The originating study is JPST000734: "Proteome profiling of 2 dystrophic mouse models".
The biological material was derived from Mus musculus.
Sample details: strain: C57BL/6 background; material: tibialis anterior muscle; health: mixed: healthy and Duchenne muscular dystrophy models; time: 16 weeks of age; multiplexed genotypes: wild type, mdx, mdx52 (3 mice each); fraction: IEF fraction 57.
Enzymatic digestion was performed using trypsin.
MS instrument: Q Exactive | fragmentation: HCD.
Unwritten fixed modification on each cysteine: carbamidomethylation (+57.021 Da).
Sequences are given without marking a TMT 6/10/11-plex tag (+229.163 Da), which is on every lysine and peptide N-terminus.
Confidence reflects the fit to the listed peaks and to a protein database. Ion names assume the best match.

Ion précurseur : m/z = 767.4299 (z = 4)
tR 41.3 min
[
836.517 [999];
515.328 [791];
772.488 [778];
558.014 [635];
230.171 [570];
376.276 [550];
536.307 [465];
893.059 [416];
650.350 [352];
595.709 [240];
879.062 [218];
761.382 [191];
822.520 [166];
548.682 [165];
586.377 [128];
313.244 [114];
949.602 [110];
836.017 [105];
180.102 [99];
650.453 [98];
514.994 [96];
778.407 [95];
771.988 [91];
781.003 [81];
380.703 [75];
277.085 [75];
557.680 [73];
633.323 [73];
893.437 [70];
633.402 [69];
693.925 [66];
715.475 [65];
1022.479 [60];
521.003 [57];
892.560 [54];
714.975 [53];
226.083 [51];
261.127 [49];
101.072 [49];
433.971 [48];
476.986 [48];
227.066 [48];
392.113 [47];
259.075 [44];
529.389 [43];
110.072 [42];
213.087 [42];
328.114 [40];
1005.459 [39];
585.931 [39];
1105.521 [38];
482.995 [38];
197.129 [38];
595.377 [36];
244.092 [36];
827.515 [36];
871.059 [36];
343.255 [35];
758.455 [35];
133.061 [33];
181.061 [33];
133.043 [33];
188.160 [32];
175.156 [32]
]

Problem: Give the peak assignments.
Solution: 836.517: b8++, 515.328: b7+++, 772.488: b7++, 558.014: b8+++, 230.171: tag ion, 376.276: y1, 536.307: y2, 893.059: b9++, 650.350: y3, 595.709: b9+++, 761.382: y4-NH3, 949.602: b10++, 650.453: b5++, 778.407: y4, 277.085: int. M[Oxidation]E, 633.323: y3-NH3, 893.437: y5, 633.402: b10+++, 715.475: b6++ 13C, 1022.479: y6, 714.975: b6++, 261.127: int. IM[Oxidation], 101.072: immonium Q, 433.971: b5+++, 476.986: b6+++, 392.113: int. M[Oxidation]ED, 259.075: int. M[Oxidation]E-H2O, 529.389: b3++, 585.931: b4++, 1105.521: y7-CH4SO, 244.092: int. DQ, 827.515: b8-H2O++, 343.255: b1, 133.043: immonium C(cam)

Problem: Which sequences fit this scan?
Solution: LKKLEEDQIIM[Oxidation]EDQNCK
Confidence: very high

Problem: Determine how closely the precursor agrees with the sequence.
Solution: The theoretical m/z is 767.4301, which gives an error of -0.2 ppm.